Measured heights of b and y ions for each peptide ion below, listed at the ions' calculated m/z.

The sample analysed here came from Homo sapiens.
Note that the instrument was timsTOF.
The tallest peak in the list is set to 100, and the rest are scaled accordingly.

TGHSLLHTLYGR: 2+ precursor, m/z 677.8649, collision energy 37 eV
[296.135, 48] [b(3)] [383.167, 100] [b(4)] [395.204, 37] [y(3)] [496.251, 42] [b(5)] [508.288, 36] [y(4)]
[609.336, 68] [y(5)] [746.394, 60] [y(6)] [859.478, 81] [y(7)] [960.526, 36] [b(9)] [972.562, 66] [y(8)]
[1059.595, 31] [y(9)]

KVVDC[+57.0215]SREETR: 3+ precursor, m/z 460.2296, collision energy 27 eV
[276.167, 31] [y(2)] [442.266, 20] [b(4)] [469.211, 15] [y(7) 2+] [526.725, 12] [y(8) 2+] [534.252, 26] [y(4)]
[576.259, 60] [y(9) 2+] [625.793, 100] [y(10) 2+] [777.385, 14] [y(6)] [937.416, 14] [y(7)]

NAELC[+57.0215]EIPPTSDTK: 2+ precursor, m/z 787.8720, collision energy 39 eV
[315.130, 100] [b(3)] [428.214, 9] [b(4)] [588.245, 37] [b(5)] [648.320, 28] [y(6)] [717.287, 32] [b(6)]
[745.373, 50] [y(7)] [830.371, 73] [b(7)] [858.457, 16] [y(8)] [1147.530, 72] [y(10)]

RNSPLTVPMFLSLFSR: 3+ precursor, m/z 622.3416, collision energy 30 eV
[358.183, 64] [b(3)] [433.248, 100] [b(8) 2+] [522.303, 57] [y(4)] [549.294, 71] [y(9) 2+] [568.320, 38] [b(5)]
[572.303, 84] [b(10) 2+] [609.336, 83] [y(5)] [669.368, 45] [b(6)] [722.420, 76] [y(6)] [768.436, 54] [b(7)]
[802.437, 68] [b(14) 2+] [845.953, 81] [b(15) 2+] [869.488, 65] [y(7)] [1000.528, 72] [y(8)] [1097.581, 8] [y(9)]

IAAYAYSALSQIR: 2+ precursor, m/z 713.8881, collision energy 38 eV
[416.262, 27] [y(3)] [419.229, 36] [b(4)] [490.266, 29] [b(5)] [503.294, 62] [y(4)] [616.378, 46] [y(5)]
[653.329, 42] [b(6)] [687.415, 39] [y(6)] [774.447, 100] [y(7)] [937.510, 24] [y(8)] [1008.547, 41] [y(9)]
[1171.611, 45] [y(10)] [1242.648, 39] [y(11)] [1313.685, 12] [y(12)]

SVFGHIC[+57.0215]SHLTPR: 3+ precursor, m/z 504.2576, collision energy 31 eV
[272.172, 35] [y(2)] [312.185, 2] [y(5) 2+] [334.176, 14] [b(3)] [373.219, 85] [y(3)] [391.198, 10] [b(4)]
[435.716, 34] [y(7) 2+] [486.303, 40] [y(4)] [492.258, 13] [y(8) 2+] [513.235, 9] [b(9) 2+] [528.257, 18] [b(5)]
[560.788, 59] [y(9) 2+] [589.298, 90] [y(10) 2+] [620.301, 5] [b(11) 2+] [623.362, 34] [y(5)] [641.341, 11] [b(6)]
[662.833, 96] [y(11) 2+] [710.394, 42] [y(6)] [712.367, 20] [y(12) 2+] [801.371, 8] [b(7)] [870.425, 100] [y(7)]
[888.403, 10] [b(8)] [983.509, 42] [y(8)] [1025.462, 9] [b(9)] [1120.568, 11] [y(9)] [1177.589, 8] [y(10)]

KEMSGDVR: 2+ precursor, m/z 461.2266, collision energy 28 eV
[274.187, 92] [y(2)] [446.236, 88] [y(4)] [533.268, 45] [y(5)] [648.266, 67] [b(6)] [664.308, 100] [y(6)]
[793.351, 65] [y(7)]

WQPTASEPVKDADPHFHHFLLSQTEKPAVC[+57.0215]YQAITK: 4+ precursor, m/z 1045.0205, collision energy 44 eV
[315.145, 83] [b(2)] [584.283, 26] [b(5)] [800.357, 88] [b(7)] [982.503, 43] [y(8)] [1150.593, 72] [y(10)]
[1425.664, 100] [b(13)] [1508.778, 15] [y(13)]

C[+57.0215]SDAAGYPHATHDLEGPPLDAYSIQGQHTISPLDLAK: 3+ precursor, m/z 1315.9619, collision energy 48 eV
[331.234, 70] [y(3)] [562.193, 44] [b(6)] [656.398, 50] [y(6)] [725.256, 31] [b(7)] [743.430, 32] [y(7)]
[1213.521, 100] [b(23) 2+] [1645.744, 98] [b(31) 2+]

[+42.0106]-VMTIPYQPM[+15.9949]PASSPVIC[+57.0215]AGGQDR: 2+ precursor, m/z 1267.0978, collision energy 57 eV
[603.284, 81] [y(6)] [763.315, 100] [y(7)] [876.399, 60] [y(8)] [975.468, 59] [y(9)] [1072.520, 44] [y(10)]
[1119.521, 42] [b(9)] [1159.552, 73] [y(11)] [1414.674, 47] [y(14)]

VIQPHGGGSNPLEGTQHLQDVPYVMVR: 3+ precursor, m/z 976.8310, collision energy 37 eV
[341.218, 46] [b(3)] [405.228, 60] [y(3)] [667.360, 56] [y(5)] [764.412, 24] [y(6)] [793.411, 71] [y(13) 2+]
[833.426, 46] [b(9)] [855.421, 64] [b(17) 2+] [863.481, 25] [y(7)] [947.469, 21] [b(10)] [975.993, 91] [b(19) 2+]
[978.508, 70] [y(8)] [1106.566, 49] [y(9)] [1572.776, 100] [b(16)]

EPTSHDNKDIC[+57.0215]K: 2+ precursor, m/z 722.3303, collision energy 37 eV
[307.143, 22] [y(2)] [420.228, 100] [y(3)] [535.254, 47] [y(4)] [552.241, 54] [b(5)] [667.268, 65] [b(6)]
[892.419, 59] [y(7)] [909.406, 44] [b(8)] [1024.433, 14] [b(9)] [1029.478, 25] [y(8)] [1116.510, 66] [y(9)]
[1217.558, 24] [y(10)]

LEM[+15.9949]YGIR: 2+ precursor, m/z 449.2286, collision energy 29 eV
[288.203, 53] [y(2)] [508.288, 19] [y(4)] [610.254, 45] [b(5)] [655.323, 100] [y(5)] [784.366, 32] [y(6)]